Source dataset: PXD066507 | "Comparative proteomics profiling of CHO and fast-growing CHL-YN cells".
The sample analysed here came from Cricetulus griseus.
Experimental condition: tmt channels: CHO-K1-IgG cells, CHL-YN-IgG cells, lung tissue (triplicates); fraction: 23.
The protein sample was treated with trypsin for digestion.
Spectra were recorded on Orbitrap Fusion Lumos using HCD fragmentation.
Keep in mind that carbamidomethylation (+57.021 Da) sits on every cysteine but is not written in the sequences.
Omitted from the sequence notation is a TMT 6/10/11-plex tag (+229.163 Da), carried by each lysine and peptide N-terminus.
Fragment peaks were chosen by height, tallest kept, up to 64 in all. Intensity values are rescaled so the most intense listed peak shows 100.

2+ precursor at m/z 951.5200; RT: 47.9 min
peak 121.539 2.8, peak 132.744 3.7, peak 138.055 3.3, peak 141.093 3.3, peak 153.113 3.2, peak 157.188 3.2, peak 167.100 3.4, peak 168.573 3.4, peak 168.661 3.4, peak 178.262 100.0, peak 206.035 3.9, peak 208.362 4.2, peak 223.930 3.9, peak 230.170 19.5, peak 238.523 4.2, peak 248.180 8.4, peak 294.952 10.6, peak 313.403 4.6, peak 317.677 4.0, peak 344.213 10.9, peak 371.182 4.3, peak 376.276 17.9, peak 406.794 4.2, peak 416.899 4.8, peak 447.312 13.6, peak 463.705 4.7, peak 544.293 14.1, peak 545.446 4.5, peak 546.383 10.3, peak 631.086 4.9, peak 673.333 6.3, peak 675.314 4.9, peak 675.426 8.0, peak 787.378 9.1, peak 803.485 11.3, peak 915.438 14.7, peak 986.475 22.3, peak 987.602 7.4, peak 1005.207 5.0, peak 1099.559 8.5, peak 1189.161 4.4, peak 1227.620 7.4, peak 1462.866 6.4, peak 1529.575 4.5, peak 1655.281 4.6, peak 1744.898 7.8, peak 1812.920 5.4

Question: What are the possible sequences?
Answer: NAEENQAIQEVAK - 0.99

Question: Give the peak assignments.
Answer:
986.475: b(7)
230.170: whole tag
376.276: y(1)
915.438: b(6)
544.293: b(3)
447.312: y(2)
803.485: y(5)
344.213: b(1)
546.383: y(3)
787.378: b(5)
1099.559: b(8)
675.426: y(4)
1227.620: b(9)
987.602: y(7)
673.333: b(4)

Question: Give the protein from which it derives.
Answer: Mannan-binding protein (LOC100757517, A0A8C2ME15), residues 159 to 171 (not unique: other genes encoding it, 1).